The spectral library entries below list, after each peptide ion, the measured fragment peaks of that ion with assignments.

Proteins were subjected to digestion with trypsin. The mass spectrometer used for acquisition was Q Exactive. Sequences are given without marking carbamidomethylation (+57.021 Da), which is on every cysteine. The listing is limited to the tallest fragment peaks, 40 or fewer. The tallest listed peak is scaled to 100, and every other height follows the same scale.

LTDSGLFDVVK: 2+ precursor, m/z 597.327
120.0798,25 "imm F"
125.1073,17
129.1024,42 "y1-18"
130.0865,28 "y1-17"
136.0764,27
142.1228,87
143.1185,16
147.1126,54 "y1"
151.5820,11
152.1077,31
153.4947,11
157.1335,19
175.1192,16
176.7476,11
181.1289,12
185.0551,15
187.1084,12
187.1449,100 "a2"
197.1273,16 "b2-18"
215.1390,22 "b2"
239.0935,11
242.0771,11 "int. DSG-18"
246.1815,45 "y2"
260.0870,21 "int. DSG"
303.1768,22
345.1769,18
345.2478,17 "y3"
430.2127,14
432.1194,15
443.1506,33
517.0817,14
607.3423,24 "y5"
758.3492,18
979.5016,39 "y9"
How sure: 0.99

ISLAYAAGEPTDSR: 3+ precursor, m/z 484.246
102.0556,31 "imm E"
115.0873,6
116.0713,5
120.0816,6
129.1028,8
130.0502,7
136.0763,42 "imm Y"
141.0663,7
158.0929,9 "y1-17"
159.0771,8 "int. GE-28"
170.0453,9
171.1133,7
173.1288,14 "a2"
175.1197,25 "y1"
187.0718,18 "int. GE"
201.1242,19 "b2"
207.1134,14 "int. AY-28"
235.1085,16 "int. AY"
245.1253,8 "y2-17"
254.1508,10 "int. SLA-18"
262.1516,100 "y2"
272.1614,15 "int. SLA"
296.1975,7 "b3-18"
306.1460,9 "int. AYA"
377.1790,13 "y3"
409.2212,7
417.2128,9
478.2257,26 "y4"
488.2568,7
492.2579,15
531.2960,6
556.2573,12
557.2687,5 "y5-18"
558.2569,6 "y5-17"
575.2793,99 "y5"
605.3421,15
646.3157,6
669.3358,6
718.4216,8
761.3441,13 "y7"
How sure: 0.99

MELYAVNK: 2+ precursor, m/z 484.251
104.0538,34 "imm M"
110.0722,28
120.0812,11
129.1027,37 "y1-18"
130.0868,23 "y1-17"
136.0621,39
136.0760,32 "imm Y"
147.1133,29 "y1"
152.0573,47
173.1291,100
175.1199,6
188.0746,21
201.1245,8
217.1376,14
218.1508,7
226.1191,6
233.0962,24 "a2"
235.1086,7
244.1300,7 "y2-17"
249.1604,7
261.0914,18 "b2"
261.1567,20 "y2"
277.1559,8
285.1341,6
288.0831,6
343.2241,9
348.1935,9 "int. LYA"
385.1359,9
431.2628,8 "y4"
563.2965,6
572.2109,7
583.3110,12
594.3296,7 "y5"
669.2640,9
707.4095,8 "y6"
720.3683,10
726.3588,18
738.4259,7
839.4390,6
1154.5126,7
How sure: 0.99

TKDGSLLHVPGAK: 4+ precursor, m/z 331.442
110.0718,100 "imm H"
120.0811,10
125.1081,4
129.1025,54 "y1-18"
130.0865,24 "y1-17"
147.1131,22 "y1"
155.0820,19 "int. PG"
155.1181,5
158.0927,7
166.0615,7
171.1130,3
173.1289,20
175.1198,8
176.9899,4
186.6163,6 "y4^2"
199.1805,3
201.1242,8 "y2-17"
209.1405,12 "int. HV-28"
215.1143,4
218.1505,11 "y2"
223.1560,4 "int. LH-28"
226.1193,18 "int. PGA"
232.1407,48
234.1243,6
237.1356,11 "int. HV"
244.1299,5 "int. KD"
251.1506,19 "int. LH"
253.1662,4
275.1724,17 "y3"
347.1674,9
350.2208,8 "int. LHV"
354.2145,4 "y4-18"
364.2333,5 "int. LLH"
372.2253,54 "y4"
460.2538,15
471.2918,10 "y5"
547.2850,37
608.3556,24 "y6"
659.2760,5
721.4367,5 "y7"
How sure: 0.99